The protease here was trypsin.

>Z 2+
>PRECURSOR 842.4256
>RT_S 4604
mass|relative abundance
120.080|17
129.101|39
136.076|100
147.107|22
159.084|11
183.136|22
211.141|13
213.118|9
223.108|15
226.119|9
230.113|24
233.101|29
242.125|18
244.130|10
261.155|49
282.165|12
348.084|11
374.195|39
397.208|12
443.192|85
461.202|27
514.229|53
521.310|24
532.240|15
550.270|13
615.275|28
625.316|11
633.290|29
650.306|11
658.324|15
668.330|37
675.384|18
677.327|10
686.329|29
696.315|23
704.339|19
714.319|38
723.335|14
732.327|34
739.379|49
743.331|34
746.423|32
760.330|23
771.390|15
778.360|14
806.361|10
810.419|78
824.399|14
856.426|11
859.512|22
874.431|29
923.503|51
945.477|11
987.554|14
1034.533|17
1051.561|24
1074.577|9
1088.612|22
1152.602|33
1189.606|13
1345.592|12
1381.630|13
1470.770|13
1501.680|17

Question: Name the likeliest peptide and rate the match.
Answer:
1. [-17.0265]-QVYSATQLAAM[+15.9949]FINK 0.99

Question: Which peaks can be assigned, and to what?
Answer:
136.076 → Y immonium
443.192 → b4-H2O
810.419 → y7
514.229 → b5-H2O
923.503 → y8
261.155 → y2
739.379 → y6
129.101 → y1-H2O
743.331 → b7-H2O
1152.602 → y10
746.423 → y7-CH4SO
633.290 → b6
874.431 → b8
615.275 → b6-H2O
461.202 → b4
230.113 → internal TQ
521.310 → y4
1051.561 → y9
1088.612 → y10-CH4SO
675.384 → y6-CH4SO
1034.533 → y9-NH3
120.080 → F immonium
532.240 → b5
856.426 → b8-H2O
945.477 → b9
244.130 → y2-NH3

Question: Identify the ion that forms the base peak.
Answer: m/z 136.076 corresponds to Y immonium, i.e. the immonium ion of tyrosine.